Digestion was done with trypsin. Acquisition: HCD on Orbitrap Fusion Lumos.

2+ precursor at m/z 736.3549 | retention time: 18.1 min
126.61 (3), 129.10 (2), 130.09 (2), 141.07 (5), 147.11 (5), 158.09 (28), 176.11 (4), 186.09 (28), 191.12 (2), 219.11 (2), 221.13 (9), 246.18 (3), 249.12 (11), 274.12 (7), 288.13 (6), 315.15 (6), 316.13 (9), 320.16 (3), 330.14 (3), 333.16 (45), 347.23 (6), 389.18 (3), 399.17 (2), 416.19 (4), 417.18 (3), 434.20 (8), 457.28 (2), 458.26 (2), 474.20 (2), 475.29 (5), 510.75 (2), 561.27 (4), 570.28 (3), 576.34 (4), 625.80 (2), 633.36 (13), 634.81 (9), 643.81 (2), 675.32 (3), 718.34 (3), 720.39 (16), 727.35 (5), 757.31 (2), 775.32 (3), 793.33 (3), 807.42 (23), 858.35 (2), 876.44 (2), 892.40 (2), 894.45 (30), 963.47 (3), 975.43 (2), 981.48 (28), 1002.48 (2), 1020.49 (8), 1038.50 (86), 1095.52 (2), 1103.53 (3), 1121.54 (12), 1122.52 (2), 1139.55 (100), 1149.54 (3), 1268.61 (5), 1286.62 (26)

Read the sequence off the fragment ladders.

A precursor at m/z 736.3549 with charge 2+ means a neutral mass of 1470.695 Da.

y ladder (C-terminus first), start = water + proton (19.018):
y1 147.11: +128.09 = K
y2 246.18: +99.07 = V
y3 347.23: +101.05 = T
y4 475.29: +128.06 = Q
y5 576.34: +101.05 = T
y6 633.36: +57.02 = G
y7 720.39: +87.03 = S
y8 807.42: +87.03 = S
y9 894.45: +87.03 = S
y10 981.48: +87.03 = S
y11 1038.50: +57.02 = G
y12 1139.55: +101.05 = T
y13 1286.62: +147.07 = F
From: last y ion; to: whole peptide (MH+); difference: 185.08 = a gap consistent with A + N, or G + Q

b series, N-terminal end first, starting from the mass of a proton (1.007):
b2 186.09: +185.08 = a gap consistent with A + N, or G + Q
b3 333.16: +147.07 = F
b4 434.20: +101.04 = T

Putting the steps together: (185.08 Da)FTGSSSSGTQTVK. This is not a full sequence.

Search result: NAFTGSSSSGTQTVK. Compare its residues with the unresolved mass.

185.08: NA, 185.080 by calculation
Its calculated mass is 1470.695 Da, and the precursor gives 1470.695.

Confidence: 99%
Peak identities:
- 1139.55: y(12)
- 1038.50: y(11)
- 333.16: b(3)
- 894.45: y(9)
- 158.09: a(2)
- 981.48: y(10)
- 186.09: b(2)
- 1286.62: y(13)
- 807.42: y(8)
- 720.39: y(7)
- 633.36: y(6)
- 1121.54: y(12)-H2O
- 249.12: internal-FT
- 634.81: y(13)-H2O 2+
- 221.13: internal-FT-CO
- 316.13: b(3)-NH3
- 1020.49: y(11)-H2O
- 434.20: b(4)
- 315.15: b(3)-H2O
- 347.23: y(3)
- 475.29: y(4)
- 1268.61: y(13)-H2O
- 147.11: y(1)
- 727.35: parent-H2O 2+
- 561.27: y(12)-H2O 2+
- 416.19: b(4)-H2O
- 576.34: y(5)
- 570.28: y(12) 2+
- 963.47: y(10)-H2O
- 246.18: y(2)
- 417.18: b(4)-NH3
- 320.16: internal-AFT
- 876.44: y(9)-H2O
- 219.11: internal-AF
- 458.26: y(4)-NH3
- 1122.52: y(12)-NH3
- 191.12: internal-AF-CO
- 474.20: b(5)-NH3
- 643.81: y(13) 2+
- 457.28: y(4)-H2O
- 510.75: y(11)-H2O 2+
- 130.09: y(1)-NH3
- 129.10: y(1)-H2O